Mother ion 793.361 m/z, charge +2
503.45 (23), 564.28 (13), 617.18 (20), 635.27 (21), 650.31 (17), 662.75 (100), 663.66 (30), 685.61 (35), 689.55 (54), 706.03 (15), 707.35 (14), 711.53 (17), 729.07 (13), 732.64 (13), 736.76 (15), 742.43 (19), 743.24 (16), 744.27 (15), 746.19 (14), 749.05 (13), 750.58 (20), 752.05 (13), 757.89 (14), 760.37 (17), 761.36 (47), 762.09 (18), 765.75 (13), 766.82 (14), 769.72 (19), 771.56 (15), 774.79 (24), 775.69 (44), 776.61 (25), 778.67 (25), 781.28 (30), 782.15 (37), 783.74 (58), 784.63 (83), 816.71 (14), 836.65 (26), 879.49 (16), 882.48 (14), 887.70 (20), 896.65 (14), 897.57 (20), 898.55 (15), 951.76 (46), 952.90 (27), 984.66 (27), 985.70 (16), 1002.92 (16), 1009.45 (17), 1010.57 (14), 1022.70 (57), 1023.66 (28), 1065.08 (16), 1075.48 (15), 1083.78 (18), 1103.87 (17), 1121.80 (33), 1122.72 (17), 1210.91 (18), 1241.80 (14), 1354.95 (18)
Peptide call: TDTM[+15.9949]VADFGESAIGR
Conf.: 0.99
PTMs: oxidation on M4 | Intensity explained: 34% | Bond coverage: 8 of 14 | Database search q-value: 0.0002
Identified fragments: 503.45 = y5, 689.55 = y7, 836.65 = y8, 951.76 = y9, 1022.70 = y10, 1121.80 = y11, 685.61 = y13 2+, 564.28 = b5, 750.58 = b7, 897.57 = b8, 1241.80 = b12, 879.49 = b8-H2O, 784.63 = precursor-H2O 2+, 898.55 = b8 iso1, 952.90 = y9 iso1, 1023.66 = y10 iso1, 1122.72 = y11 iso1

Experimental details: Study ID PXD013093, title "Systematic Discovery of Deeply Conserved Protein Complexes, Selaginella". Source species: Selaginella moellendorffii. The peptides result from digestion with trypsin. The mass spectrometer used for acquisition was Orbitrap Fusion Lumos. MS2 resolution: low (0.5 m/z tolerance).